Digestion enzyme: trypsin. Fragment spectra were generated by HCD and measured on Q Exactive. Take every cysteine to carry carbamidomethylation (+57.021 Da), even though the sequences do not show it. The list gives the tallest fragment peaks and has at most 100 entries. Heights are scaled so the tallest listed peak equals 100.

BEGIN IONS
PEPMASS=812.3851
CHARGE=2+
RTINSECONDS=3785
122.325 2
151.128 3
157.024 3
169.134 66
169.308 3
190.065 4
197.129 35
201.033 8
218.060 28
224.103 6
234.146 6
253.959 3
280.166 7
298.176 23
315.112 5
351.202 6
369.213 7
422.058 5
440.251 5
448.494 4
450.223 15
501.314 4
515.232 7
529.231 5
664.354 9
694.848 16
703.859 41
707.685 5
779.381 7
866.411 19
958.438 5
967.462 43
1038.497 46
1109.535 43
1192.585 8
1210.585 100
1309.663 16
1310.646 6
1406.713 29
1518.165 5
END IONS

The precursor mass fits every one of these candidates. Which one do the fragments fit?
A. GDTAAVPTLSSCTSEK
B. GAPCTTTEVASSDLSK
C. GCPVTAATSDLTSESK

The answer is C.

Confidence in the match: 0.99
Labelled peaks:
169.134	PV-CO internal
190.065	a2
197.129	PV internal
218.060	b2
234.146	y2
280.166	PVT-H2O internal
298.176	PVT internal
315.112	b3
369.213	PVTA internal
440.251	PVTAA internal
450.223	y4
515.232	b5
664.354	y6
694.848	y14-H2O++
703.859	y14++
779.381	y7
866.411	y8
967.462	y9
1038.497	y10
1109.535	y11
1192.585	y12-H2O
1210.585	y12
1309.663	y13
1406.713	y14